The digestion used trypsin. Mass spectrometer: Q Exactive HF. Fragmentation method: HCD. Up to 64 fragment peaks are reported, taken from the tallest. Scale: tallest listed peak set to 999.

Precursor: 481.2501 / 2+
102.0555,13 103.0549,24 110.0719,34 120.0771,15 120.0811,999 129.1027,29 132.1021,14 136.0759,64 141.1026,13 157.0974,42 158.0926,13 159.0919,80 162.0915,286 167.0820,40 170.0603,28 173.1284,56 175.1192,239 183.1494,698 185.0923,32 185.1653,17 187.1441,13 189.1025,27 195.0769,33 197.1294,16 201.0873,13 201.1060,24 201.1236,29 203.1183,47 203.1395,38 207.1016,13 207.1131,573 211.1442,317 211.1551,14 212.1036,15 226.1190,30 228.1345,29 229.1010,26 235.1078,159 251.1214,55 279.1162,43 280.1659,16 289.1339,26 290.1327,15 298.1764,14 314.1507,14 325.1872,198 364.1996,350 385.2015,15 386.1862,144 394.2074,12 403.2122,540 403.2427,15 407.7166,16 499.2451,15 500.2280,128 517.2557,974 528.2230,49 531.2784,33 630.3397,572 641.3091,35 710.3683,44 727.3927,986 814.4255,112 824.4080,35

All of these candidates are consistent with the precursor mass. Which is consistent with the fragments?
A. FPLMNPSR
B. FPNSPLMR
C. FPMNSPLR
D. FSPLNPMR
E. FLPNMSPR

FSPLNPMR, option D.

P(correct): 99%
What each peak is: [(120.08, "imm F"), (727.39, "y6"), (517.26, "y4"), (183.15, "internal PL-CO"), (207.11, "a2"), (630.34, "y5"), (403.21, "y3"), (364.20, "y6 2+"), (211.14, "internal PL"), (175.12, "y1"), (325.19, "internal PLN"), (235.11, "b2"), (386.19, "y3-NH3"), (500.23, "y4-NH3"), (814.43, "y7"), (710.37, "y6-NH3"), (157.10, "internal SP-CO"), (167.08, "internal SP-H2O"), (185.09, "internal SP"), (228.13, "internal LN"), (289.13, "y2-NH3"), (229.10, "internal PM"), (201.11, "internal PM-CO"), (280.17, "internal SPL-H2O"), (407.72, "y7 2+"), (212.10, "internal NP"), (385.20, "y3-H2O"), (499.25, "y4-H2O"), (298.18, "internal SPL"), (314.15, "b3-H2O"), (158.09, "y1-NH3")]